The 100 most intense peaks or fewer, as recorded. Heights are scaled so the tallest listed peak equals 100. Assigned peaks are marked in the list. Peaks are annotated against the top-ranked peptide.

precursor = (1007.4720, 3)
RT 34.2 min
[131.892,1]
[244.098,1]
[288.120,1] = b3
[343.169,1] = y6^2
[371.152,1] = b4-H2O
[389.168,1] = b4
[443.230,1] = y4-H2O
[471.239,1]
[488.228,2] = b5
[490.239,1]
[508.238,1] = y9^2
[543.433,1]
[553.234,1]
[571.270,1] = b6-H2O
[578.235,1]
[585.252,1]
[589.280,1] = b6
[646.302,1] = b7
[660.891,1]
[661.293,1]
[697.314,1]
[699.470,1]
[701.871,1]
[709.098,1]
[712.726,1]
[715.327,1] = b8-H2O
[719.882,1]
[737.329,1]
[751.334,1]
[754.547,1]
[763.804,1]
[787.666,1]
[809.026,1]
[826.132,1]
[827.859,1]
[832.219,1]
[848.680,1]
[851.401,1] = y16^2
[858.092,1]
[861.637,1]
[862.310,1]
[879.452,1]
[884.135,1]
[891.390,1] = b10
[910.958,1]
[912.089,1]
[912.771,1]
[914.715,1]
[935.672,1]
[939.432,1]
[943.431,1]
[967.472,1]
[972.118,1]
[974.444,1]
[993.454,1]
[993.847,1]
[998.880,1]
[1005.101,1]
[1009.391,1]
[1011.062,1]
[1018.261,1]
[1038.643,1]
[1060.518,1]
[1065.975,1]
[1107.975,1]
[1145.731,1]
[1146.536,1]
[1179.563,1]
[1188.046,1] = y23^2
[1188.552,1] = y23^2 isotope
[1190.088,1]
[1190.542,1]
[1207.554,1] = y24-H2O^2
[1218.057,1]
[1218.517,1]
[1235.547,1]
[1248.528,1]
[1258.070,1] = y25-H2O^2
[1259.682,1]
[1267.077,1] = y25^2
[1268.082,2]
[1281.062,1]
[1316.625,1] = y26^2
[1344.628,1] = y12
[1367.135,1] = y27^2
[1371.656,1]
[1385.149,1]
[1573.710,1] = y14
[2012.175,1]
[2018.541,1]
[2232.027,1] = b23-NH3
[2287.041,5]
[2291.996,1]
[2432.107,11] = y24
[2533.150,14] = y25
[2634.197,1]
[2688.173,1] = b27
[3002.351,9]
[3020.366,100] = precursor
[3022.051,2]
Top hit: TGETVTGSGTQTQAGATQTVEQDSSHQTGR (confidence 60%)
Precursor neutral mass: 3019.394 Da

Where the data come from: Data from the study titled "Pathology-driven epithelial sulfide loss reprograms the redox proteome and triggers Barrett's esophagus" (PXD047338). The sample derives from Homo sapiens. The study examines protein persulfidation and total proteome changes in esophageal epithelium across healthy squamous, reflux-exposed (GERD) and metaplastic (Barrett's esophagus) tissue from patients. Experimental models altering hydrogen sulfide levels are also used. Experimental condition: material: esophageal biopsy. The protease used was trypsin. The instrument used was timsTOF Pro 2.